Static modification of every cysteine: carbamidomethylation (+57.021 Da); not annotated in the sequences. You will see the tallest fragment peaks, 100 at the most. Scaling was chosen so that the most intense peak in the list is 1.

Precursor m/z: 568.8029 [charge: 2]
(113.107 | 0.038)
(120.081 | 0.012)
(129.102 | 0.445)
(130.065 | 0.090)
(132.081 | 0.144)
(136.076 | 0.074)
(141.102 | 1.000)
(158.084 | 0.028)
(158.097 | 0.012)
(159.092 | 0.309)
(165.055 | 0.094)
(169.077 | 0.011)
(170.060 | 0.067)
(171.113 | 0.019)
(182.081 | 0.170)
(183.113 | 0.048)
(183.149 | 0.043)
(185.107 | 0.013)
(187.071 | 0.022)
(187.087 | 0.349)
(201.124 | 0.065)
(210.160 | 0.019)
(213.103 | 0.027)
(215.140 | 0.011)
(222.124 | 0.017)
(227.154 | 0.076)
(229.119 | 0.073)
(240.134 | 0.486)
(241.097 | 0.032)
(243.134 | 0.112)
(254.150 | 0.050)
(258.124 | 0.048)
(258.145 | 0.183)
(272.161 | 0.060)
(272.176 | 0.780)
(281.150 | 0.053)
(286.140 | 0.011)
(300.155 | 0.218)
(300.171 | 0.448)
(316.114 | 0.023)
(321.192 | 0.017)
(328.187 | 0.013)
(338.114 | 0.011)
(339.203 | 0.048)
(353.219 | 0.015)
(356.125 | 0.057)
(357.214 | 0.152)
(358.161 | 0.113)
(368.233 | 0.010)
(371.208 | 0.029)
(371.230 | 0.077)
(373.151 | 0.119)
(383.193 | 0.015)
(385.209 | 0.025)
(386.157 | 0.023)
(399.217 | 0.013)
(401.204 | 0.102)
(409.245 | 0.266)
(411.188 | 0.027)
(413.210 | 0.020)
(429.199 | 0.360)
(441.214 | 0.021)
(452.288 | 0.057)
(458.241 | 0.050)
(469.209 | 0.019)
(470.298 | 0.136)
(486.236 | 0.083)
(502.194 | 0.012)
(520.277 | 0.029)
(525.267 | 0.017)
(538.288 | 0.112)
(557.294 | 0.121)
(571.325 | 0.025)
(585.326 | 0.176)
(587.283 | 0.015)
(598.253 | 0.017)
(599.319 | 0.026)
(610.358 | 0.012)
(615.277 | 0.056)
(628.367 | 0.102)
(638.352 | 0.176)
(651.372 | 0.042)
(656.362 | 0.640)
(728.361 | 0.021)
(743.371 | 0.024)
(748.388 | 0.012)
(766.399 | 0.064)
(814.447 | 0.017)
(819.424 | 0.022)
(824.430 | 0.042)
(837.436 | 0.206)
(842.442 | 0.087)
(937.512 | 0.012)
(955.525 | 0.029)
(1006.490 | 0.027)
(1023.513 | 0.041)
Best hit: LWADIEKVY
Confidence in the match: confident, 99%
PTMs: none; Molecular formula: C55H81N11O15; Share of listed intensity explained: 42%; Bonds covered: 8 of 8; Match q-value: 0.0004; Protein match: Large ribosomal subunit protein uL4 (rpl-4, O02056); Observed mass: 1135.591 Da
Peaks accounted for:
Y immonium	136.076
W immonium	159.092
y1	182.081
a2	272.176
y2	281.150
int(ADI)	300.155
b2	300.171
int(EKV-H2O)	339.203
int(IEK-H2O)	353.219
int(EKV)	357.214
int(DIE)	358.161
b3	371.208
int(IEK)	371.230
int(WAD)	373.151
y3	409.245
int(ADIE)	429.199
a4	458.241
int(IEKV)	470.298
b4	486.236
y4-H2O	520.277
y4	538.288
a5	571.325
b5	599.319
y5	651.372
b6	728.361
y6-H2O	748.388
y6	766.399
y7-H2O	819.424
y7	837.436
b8-H2O	937.512
b8	955.525
y8-NH3	1006.490
y8	1023.513

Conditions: organism=Caenorhabditis elegans. Sample conditions: strain: syp-4::ha(ie29); gfp::cosa-1(meIs8); genotype: HA-tagged SYP-4, GFP-tagged COSA-1; material: meiotic nuclei from germline; time: young adult (48 hours after L1); medium: peptone-enriched nematode growth medium with E. coli OP50; treatment: bait: anti-HA antibody (SYP-4::HA); extract: anti-HA immunoprecipitation, in-gel digestion. Digestion: chymotrypsin.